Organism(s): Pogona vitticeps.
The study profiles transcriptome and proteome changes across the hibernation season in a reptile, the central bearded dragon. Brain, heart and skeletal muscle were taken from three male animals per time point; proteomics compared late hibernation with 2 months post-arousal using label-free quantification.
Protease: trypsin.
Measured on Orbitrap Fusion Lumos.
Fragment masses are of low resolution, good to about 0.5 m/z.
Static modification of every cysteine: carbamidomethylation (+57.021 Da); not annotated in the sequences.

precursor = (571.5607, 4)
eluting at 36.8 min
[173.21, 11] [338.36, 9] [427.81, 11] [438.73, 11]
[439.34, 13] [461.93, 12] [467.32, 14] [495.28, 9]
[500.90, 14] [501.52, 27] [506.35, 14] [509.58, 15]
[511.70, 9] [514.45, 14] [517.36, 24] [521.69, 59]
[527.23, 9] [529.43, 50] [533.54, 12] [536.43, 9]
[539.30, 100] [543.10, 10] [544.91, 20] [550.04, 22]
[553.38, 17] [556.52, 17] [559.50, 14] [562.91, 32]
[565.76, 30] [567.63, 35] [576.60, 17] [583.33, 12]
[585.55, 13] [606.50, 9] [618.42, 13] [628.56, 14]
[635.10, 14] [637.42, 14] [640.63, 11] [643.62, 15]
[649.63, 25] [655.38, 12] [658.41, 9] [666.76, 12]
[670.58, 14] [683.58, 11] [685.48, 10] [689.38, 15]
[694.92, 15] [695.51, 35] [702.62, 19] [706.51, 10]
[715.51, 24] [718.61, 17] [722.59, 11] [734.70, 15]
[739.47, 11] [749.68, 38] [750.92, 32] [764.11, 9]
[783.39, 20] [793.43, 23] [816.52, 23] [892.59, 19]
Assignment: SLHETSKPAVDSSKTSVPVSVK
Probability: 99%
Chemical formula: C98H167N27O35
Theoretical neutral mass: 2282.2118 Da
Explained intensity: 23%
Bonds covered: 12 of 21
Organism: Pogona vitticeps
Annotation: 173.21 a(2); 338.36 b(3); 467.32 b(4); 529.43 y(5); 583.33 b(11)++; 628.56 y(6); 655.38 b(6); 670.58 b(13)++; 695.51 y(20)+++; 702.62 y(14)++; 715.51 y(7); 734.70 b(14)++; 783.39 b(7); 816.52 y(8)